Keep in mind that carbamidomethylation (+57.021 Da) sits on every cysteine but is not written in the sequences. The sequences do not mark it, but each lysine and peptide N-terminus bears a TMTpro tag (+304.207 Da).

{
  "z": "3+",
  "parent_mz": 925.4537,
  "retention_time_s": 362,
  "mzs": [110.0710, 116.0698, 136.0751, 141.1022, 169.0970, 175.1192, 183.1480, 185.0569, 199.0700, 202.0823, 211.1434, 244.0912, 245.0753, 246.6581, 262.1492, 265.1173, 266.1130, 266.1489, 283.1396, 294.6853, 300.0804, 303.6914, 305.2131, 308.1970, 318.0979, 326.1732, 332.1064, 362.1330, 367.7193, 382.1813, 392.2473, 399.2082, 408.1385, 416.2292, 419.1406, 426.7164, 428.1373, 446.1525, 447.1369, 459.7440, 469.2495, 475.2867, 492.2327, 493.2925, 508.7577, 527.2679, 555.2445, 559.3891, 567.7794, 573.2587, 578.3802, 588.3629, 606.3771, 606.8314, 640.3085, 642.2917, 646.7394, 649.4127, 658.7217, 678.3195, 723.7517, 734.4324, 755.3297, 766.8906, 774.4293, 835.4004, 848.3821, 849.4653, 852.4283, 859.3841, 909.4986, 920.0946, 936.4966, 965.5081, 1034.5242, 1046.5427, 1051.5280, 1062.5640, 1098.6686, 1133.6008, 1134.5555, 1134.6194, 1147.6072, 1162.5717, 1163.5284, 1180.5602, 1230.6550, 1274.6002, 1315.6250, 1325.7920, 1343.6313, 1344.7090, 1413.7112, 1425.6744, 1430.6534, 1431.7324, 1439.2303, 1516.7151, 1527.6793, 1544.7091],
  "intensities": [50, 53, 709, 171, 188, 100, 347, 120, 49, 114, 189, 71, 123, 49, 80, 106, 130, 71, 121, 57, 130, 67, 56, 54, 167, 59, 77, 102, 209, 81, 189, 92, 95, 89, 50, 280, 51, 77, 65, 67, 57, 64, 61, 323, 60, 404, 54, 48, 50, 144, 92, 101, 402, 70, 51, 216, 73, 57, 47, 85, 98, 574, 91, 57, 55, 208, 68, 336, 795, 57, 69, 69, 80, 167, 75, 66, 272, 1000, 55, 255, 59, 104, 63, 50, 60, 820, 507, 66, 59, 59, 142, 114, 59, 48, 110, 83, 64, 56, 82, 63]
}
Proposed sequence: STLQDSDEYSNPAPLPLDQHSR
Certainty: 0.99
Modifications: only the fixed ones
Calculated monoisotopic mass: 2773.3480 Da
Matched intensity: 75%
Cleavages seen: 20 of 21
Precursor neutral mass: 2773.339 Da
Annotation:
1062.5640	y9
1180.5602	b8
852.4283	y7
136.0751	imm(Y)
734.4324	b4
1230.6550	y11
527.2679	y4
606.3771	b3
183.1480	internal PL-CO
849.4653	b5
493.2925	b2
426.7164	y7^2
1051.5280	b7
1133.6008	y10
642.2917	y5
835.4004	y7-NH3
392.2473	b1
211.1434	internal PL
169.0970	internal PA
141.1022	internal PA-CO
965.5081	y8
1343.6313	b9
245.0753	internal DE
283.1396	internal NPA
202.0823	internal SN
1344.7090	y12
1430.6534	b10
588.3629	b3-H2O
175.1192	y1
408.1385	internal DEY
578.3802	a3
399.2082	y3
678.3195	internal PLDQHS
1431.7324	y13
1527.6793	b11-NH3
382.1813	y3-NH3
936.4966	b6
262.1492	y2
332.1064	internal SDE
446.1525	internal QDSD
244.0912	internal QD
266.1489	internal PAP
606.8314	y11-H2O^2
447.1369	internal DSDE
475.2867	b2-H2O
1544.7091	b11
1163.5284	b8-NH3
1315.6250	a9
1413.7112	y13-H2O
305.2131	cleaved tag
308.1970	internal PLP
110.0710	imm(H)

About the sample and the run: Biological source: Homo sapiens. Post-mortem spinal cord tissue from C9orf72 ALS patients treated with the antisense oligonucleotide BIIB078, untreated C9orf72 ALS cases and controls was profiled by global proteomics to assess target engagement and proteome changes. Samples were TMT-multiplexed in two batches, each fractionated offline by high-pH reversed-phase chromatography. Conditions of this sample: run type: fraction series; material: spinal cord tissue; extract: high-pH reversed-phase peptide fraction; fraction: 49. The peptides result from digestion with trypsin. The instrument was Orbitrap Astral, and the fragmentation method was HCD.